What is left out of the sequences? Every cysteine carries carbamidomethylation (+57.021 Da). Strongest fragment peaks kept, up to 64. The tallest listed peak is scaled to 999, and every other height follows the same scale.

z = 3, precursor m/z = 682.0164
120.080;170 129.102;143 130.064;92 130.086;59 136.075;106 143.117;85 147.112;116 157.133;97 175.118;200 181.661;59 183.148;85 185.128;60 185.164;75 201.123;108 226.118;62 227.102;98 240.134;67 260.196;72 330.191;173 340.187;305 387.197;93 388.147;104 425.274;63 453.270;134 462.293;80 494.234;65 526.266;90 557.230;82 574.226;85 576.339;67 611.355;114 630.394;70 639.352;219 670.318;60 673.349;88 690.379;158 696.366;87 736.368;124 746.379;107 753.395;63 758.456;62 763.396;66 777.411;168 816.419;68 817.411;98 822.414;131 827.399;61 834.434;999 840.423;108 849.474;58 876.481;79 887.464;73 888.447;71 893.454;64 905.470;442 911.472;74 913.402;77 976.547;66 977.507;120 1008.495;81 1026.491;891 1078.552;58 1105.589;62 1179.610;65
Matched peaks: 147.11 -> y(1); 260.20 -> y(2); 462.29 -> y(4); 576.34 -> y(5); 690.38 -> y(6); 777.41 -> y(7); 834.43 -> y(8); 905.47 -> y(9); 340.19 -> b(3); 453.27 -> b(4); 639.35 -> b(5); 696.37 -> b(6); 753.40 -> b(7); 840.42 -> b(8); 911.47 -> b(9); 1026.49 -> b(10); 129.10 -> y(1)-H2O; 130.09 -> y(1)-NH3; 673.35 -> y(6)-NH3; 816.42 -> y(8)-H2O; 817.41 -> y(8)-NH3; 887.46 -> y(9)-H2O; 888.45 -> y(9)-NH3; 822.41 -> b(8)-H2O; 893.45 -> b(9)-H2O; 183.15 -> a(2); 425.27 -> a(4); 611.36 -> a(5); 157.13 -> internal-LA-CO; 185.13 -> internal-LA; 227.10 -> internal-PE; 526.27 -> internal-PELW
Leading candidate: LPELWGGSADLAGSNNTTIK (0.98)
Formula: C89H142N24O31 | Monoisotopic mass: 2043.0273 Da | Bonds covered: 16 of 19 | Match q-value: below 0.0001 | Precursor neutral mass: 2043.027 Da | Order taken from the database: L1-E3

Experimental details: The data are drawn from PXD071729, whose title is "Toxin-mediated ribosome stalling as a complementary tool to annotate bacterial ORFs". Sample species: Mycobacterium tuberculosis H37Rv. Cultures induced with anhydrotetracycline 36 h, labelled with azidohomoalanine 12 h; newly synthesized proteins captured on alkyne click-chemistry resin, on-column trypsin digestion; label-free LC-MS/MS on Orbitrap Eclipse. Digested with trypsin. Instrument for these spectra: Orbitrap Eclipse.